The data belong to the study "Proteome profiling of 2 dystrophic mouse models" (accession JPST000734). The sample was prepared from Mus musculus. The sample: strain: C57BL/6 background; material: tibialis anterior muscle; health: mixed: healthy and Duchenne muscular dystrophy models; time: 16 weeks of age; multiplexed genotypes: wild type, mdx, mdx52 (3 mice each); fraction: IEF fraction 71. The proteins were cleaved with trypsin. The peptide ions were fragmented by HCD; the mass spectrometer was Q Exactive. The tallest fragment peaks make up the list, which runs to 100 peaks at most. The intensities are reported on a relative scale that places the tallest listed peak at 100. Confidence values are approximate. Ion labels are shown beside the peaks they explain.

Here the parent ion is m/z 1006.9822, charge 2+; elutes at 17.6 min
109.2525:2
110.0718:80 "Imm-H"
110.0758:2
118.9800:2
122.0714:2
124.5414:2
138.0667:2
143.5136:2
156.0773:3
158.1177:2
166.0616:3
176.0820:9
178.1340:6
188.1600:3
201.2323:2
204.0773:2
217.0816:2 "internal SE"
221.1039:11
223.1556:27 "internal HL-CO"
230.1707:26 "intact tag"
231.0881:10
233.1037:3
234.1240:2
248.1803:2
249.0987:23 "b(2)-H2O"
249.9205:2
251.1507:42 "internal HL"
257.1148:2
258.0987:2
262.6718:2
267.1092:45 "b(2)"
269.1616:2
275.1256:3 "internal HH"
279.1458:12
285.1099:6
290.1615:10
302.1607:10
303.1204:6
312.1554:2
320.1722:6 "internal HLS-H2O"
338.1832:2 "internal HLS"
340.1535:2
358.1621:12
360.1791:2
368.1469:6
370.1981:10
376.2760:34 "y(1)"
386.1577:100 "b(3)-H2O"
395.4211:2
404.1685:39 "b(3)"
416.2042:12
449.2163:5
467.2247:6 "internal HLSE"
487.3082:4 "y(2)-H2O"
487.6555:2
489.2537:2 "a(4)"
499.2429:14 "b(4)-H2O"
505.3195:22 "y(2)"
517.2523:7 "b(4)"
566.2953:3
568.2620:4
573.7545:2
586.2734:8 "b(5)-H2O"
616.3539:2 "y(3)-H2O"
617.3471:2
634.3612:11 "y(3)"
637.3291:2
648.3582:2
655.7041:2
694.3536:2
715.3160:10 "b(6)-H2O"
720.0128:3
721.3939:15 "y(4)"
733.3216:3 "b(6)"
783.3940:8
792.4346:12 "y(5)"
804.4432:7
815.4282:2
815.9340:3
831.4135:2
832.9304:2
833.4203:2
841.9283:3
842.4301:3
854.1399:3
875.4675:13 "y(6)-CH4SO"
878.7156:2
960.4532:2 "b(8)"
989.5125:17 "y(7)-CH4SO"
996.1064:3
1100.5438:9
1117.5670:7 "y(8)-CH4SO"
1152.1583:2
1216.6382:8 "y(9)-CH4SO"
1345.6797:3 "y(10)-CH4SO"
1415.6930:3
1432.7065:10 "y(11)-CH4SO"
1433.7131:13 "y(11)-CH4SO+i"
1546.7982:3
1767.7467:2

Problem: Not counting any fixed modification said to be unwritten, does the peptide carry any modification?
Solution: Yep: oxidation on M10 and a TMT 6/10/11-plex tag on K15.

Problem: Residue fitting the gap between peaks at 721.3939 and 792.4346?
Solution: A gap of 71.0407 fits alanine (A), residue mass 71.0371.

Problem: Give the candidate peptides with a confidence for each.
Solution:
1. EHHLSEVQNM(ox)ASEEK(tmt) (confidence 0.99)